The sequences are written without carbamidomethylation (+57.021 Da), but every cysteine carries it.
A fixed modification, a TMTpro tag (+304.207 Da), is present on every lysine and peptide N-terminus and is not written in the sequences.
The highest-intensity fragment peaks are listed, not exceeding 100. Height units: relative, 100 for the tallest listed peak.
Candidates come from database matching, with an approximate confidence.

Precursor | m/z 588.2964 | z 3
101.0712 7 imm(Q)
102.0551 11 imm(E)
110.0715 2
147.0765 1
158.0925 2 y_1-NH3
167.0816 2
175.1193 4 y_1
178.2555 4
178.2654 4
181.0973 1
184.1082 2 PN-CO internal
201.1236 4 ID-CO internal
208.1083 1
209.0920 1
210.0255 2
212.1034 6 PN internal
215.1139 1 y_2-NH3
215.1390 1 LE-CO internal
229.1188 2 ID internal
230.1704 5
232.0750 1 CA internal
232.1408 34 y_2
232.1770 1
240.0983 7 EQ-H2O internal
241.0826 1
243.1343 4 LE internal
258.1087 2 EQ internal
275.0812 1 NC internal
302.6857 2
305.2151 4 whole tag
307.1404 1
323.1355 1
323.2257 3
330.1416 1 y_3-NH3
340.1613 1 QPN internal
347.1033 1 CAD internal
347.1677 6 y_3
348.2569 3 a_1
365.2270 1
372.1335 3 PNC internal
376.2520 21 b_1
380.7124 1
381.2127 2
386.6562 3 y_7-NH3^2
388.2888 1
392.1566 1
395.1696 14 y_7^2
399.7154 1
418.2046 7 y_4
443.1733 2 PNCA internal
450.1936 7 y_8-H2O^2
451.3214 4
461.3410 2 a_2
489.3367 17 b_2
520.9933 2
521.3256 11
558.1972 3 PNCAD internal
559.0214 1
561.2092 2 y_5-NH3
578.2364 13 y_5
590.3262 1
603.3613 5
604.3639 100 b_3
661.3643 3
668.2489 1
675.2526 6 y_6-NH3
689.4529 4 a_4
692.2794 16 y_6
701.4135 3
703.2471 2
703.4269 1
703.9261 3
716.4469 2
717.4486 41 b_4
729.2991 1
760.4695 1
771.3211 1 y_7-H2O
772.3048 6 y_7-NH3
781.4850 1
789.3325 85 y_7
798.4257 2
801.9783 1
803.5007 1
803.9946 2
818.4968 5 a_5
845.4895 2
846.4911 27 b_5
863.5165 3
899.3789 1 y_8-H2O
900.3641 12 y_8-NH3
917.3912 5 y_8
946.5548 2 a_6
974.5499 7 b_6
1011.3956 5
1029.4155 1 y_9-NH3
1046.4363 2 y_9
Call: AIDLEQPNCADGR - 99%
Modifications: only the fixed ones; Theoretical neutral mass: 1761.8640 Da; Mass error: +1.9 ppm; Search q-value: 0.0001; Organism: Mus musculus; Precursor neutral mass: 1761.867 Da

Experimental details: The sample comes from Mus musculus. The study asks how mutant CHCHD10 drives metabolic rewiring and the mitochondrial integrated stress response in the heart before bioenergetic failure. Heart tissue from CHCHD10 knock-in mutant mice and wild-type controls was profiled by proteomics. Sample conditions: material: heart. The proteins underwent trypsin digestion. Fragmentation was carried out by HCD, with Orbitrap Fusion Lumos as the instrument.